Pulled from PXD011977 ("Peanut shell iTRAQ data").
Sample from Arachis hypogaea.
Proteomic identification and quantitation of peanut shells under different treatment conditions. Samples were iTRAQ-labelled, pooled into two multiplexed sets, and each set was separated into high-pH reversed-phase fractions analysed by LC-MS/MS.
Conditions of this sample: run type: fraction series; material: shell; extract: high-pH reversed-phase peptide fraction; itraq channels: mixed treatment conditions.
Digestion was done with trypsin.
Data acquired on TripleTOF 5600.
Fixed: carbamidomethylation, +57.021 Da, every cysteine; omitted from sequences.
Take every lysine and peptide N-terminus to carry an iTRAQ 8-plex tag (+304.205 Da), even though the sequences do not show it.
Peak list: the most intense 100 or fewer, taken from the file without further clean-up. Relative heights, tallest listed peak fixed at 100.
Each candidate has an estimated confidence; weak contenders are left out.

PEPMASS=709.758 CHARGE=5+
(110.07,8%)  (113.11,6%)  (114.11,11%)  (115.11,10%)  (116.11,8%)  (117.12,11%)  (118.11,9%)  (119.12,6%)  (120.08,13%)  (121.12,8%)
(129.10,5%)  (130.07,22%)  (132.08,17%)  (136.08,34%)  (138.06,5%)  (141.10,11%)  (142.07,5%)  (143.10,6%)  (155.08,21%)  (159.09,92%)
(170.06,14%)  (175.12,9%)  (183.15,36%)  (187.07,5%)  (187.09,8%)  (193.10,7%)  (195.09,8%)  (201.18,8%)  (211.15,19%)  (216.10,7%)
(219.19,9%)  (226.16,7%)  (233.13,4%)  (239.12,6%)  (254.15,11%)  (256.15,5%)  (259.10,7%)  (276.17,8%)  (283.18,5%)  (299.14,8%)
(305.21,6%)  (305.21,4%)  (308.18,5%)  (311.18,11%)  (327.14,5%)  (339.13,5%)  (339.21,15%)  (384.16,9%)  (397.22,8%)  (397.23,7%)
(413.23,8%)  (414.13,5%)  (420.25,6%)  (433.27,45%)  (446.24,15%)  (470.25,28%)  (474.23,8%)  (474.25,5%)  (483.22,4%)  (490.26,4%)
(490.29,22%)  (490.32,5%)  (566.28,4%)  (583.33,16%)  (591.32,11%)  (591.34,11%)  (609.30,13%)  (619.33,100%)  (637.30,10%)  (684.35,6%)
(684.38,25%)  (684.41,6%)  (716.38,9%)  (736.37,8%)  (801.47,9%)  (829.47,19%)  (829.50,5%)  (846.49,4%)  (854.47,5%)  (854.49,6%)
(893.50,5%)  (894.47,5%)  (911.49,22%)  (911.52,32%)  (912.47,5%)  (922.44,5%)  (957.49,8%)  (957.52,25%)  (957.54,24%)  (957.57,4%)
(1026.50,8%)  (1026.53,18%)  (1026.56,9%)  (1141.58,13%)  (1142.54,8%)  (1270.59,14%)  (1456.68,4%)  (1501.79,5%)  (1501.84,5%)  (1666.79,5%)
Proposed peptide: QGEPLQPGVGYYVWPLWEDN(+0.98)GGLTLGHTR
Confidence: 0.99
Molecular formula: C156[13C]7H238N41[15N]O47
Share of listed intensity explained: 56%
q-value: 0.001
Measured neutral mass: 3543.754 Da
Order not shown by the fragments: P7-W14, P15-L16, G22-L23
Annotated peaks:
mz,ion
113.11,tag reporter
114.11,tag reporter
115.11,tag reporter
116.11,tag reporter
117.12,tag reporter
118.11,tag reporter
119.12,tag reporter
136.08,imm(Y)
155.08,int. PG
159.09,imm(W)
175.12,y_1
187.07,int. GE
211.15,int. PL
276.17,y_2
305.21,tag ion
327.14,int. YY
384.16,int. GYY
413.23,y_3
433.27,b_1
470.25,y_4
474.23,int. PGVGY
483.22,int. VGYY
490.29,b_2
583.33,y_5
591.34,a_3
619.33,b_3
684.38,y_6
716.38,b_4
829.47,b_5
854.49,y_8
893.50,y_9-H2O
894.47,y_9-NH3
911.52,y_9
957.54,b_6
1026.53,y_10
1141.58,y_11
1270.59,y_12
1456.68,y_13
1666.79,y_15